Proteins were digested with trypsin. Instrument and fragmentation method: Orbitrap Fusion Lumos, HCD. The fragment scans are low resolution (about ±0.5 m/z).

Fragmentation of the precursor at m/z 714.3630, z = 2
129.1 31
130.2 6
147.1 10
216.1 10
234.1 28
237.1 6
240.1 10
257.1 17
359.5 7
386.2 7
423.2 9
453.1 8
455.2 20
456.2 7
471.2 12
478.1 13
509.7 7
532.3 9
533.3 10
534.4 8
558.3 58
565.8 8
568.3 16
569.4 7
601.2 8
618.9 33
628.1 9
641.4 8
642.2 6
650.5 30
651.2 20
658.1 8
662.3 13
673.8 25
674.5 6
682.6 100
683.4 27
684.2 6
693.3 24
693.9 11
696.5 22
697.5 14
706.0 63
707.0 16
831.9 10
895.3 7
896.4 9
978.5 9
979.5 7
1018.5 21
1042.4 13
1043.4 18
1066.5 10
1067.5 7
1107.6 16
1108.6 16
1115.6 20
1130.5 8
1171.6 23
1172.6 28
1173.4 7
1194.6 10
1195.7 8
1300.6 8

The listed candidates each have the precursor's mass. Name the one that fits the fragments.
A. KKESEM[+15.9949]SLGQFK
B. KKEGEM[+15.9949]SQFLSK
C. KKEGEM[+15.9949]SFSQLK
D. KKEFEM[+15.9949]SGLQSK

D
In terms of matched b and y ions, the counts are 8 for A, 9 for B, 7 for C and 16 for D.

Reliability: confident
Assignments: 129.1 y1-H2O | 147.1 y1 | 216.1 y2-H2O | 234.1 y2 | 240.1 b2-NH3 | 257.1 b2 | 386.2 b3 | 532.3 y5 | 533.3 b4 | 601.2 y6-H2O | 618.9 y6 | 650.5 y11++ | 662.3 b5 | 895.3 y8 | 896.4 b7 | 1042.4 y9 | 1066.5 b9 | 1067.5 b9 isotope | 1171.6 y10 | 1194.6 b10 | 1195.7 b10 isotope